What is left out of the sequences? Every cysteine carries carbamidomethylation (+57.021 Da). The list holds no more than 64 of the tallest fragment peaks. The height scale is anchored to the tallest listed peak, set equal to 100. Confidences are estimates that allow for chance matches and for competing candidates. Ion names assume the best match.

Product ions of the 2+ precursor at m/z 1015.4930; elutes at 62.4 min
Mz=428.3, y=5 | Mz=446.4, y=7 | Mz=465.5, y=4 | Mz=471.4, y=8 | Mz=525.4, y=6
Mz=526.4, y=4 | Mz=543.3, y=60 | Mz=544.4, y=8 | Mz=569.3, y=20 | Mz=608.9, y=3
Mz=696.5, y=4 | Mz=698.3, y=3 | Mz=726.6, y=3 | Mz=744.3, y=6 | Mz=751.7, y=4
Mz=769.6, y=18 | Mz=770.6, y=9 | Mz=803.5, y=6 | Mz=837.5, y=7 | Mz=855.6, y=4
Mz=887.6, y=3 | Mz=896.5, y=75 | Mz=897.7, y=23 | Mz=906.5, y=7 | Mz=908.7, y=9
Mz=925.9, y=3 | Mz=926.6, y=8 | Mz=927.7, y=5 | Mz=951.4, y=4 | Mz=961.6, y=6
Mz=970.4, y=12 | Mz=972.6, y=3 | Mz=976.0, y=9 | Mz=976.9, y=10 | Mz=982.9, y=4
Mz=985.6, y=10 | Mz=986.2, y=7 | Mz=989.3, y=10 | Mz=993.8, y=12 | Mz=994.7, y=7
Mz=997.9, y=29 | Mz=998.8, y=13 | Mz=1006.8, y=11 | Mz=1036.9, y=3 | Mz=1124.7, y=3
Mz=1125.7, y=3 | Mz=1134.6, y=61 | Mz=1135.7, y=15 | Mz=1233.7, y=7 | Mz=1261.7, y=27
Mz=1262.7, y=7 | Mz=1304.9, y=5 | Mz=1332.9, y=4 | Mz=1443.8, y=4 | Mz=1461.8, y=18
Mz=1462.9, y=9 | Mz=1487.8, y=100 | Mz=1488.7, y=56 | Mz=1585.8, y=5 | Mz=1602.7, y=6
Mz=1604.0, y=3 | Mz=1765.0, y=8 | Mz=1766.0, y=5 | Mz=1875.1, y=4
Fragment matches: y12 (1487.8); y7 (896.5); b10 (1134.6); b5 (543.3); y12 isotope (1488.7); y10 (1261.7); y7 isotope (897.7); y4 (569.3); b7 (769.6); b13 (1461.8); b10 isotope (1135.7); parent-H2O^2+ (1006.8); b7 isotope (770.6); y15^2+ (908.7); b13 isotope (1462.9); b5 isotope (544.4); y10 isotope (1262.7); b11 (1233.7); b8 (906.5); b5-H2O (525.4); y13 (1602.7); a12 (1304.9); b4 (428.3); y13-NH3 (1585.8); b12 (1332.9); b13-H2O (1443.8); y5 (698.3); y9 (1124.7)
Best candidate: LTGRDPEHIDVVEAYCR
How sure: almost certain, 99%
Molecular formula: C86H136N26O29S | Precursor error: +1.3 ppm | From protein: Aconitate hydratase A (citB, P09339) | Residues: 336-352 | Protein's organism: Bacillus subtilis | Measured neutral mass: 2028.971 Da

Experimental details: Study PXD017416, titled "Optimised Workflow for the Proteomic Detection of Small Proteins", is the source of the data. In terms of species, the sample is from Bacillus subtilis subsp. subtilis str. 168. The sample: strain: 168 trp+; material: cells; extract: trypsin digest; method: LTQ Orbitrap Elite, CID. The protease here was trypsin. Peptides were fragmented with CID. Fragment m/z values are accurate only to about 0.5.